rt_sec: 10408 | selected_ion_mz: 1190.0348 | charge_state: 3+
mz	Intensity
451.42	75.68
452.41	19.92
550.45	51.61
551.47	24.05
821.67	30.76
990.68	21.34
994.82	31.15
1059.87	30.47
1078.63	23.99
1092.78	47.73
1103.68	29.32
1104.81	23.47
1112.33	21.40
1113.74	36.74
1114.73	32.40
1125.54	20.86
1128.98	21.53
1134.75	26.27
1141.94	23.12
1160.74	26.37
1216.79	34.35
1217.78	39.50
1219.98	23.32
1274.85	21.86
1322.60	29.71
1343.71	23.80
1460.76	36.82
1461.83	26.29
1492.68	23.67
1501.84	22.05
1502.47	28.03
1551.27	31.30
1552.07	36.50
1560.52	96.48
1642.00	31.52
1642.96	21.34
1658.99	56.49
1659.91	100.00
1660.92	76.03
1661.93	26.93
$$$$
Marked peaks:
m/z 451.42: y1
m/z 550.45: y2
m/z 1113.74: y7
m/z 990.68: b7
m/z 1103.68: b8
m/z 1216.79: b9
m/z 1658.99: b14
m/z 452.41: y1 isotope
m/z 551.47: y2 isotope
m/z 1104.81: b8 isotope
m/z 1114.73: y7 isotope
Ranking:
- (+304.21)-LAMLSGILLGNGTLPATILTSLFTDSLVK(+304.21) 0.90
PTMs: a TMTpro tag on the N-terminus and a TMTpro tag on K29
Chemical formula: C151[13C]14H281N33[15N]4O46S
Calculated mass: 3567.0858 Da
Error: -0.9 ppm
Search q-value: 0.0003
Observed mass: 3567.083 Da
Stretches of unproven order: L1-I7, G10-L14, P15-L22, F23-L27

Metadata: Sample: Homo sapiens. Recorded for this sample: strain: HEK293T; material: cultured cells; extract: AHA-labelled newly synthesized proteins, streptavidin enrichment. Digestion protease: trypsin. Data were collected with CID fragmentation on Orbitrap Fusion Lumos. Fragment m/z values are accurate only to about 0.5.